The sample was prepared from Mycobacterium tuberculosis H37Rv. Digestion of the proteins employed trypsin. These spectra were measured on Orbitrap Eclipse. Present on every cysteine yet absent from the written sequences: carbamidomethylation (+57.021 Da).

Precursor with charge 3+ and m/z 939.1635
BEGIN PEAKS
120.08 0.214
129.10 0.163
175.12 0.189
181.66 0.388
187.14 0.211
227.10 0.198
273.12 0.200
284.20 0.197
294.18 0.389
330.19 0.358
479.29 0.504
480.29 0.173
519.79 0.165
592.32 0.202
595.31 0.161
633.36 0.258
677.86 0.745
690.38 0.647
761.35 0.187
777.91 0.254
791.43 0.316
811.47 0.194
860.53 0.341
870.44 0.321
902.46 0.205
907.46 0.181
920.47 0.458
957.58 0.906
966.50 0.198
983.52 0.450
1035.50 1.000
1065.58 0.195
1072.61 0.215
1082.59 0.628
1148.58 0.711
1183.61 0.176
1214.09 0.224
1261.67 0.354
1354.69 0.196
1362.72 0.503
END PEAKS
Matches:
- YPNLGPEVLVTNGVTLIDETGPEIFK (prob. 0.99)
PTMs: none | Elemental formula: C129H203N29O41 | Calculated monoisotopic mass: 2814.4691 Da | Matched intensity: 55% | Taxon: Mycobacterium tuberculosis | Residues the ladder does not order: Y1-V8, T11-G13, P22-I24, F25-K26
Assigned peaks: 294.18 [y2], 633.36 [y5], 690.38 [y6], 791.43 [y7], 920.47 [y8], 1035.50 [y9], 1148.58 [y10], 1261.67 [y11], 1362.72 [y12], 870.44 [b8], 983.52 [b9], 1082.59 [b10], 1354.69 [b13], 129.10 [y1-H2O], 902.46 [y8-H2O], 966.50 [b9-NH3], 227.10 [internal-PE], 273.12 [internal-TNG], 120.08 [imm F]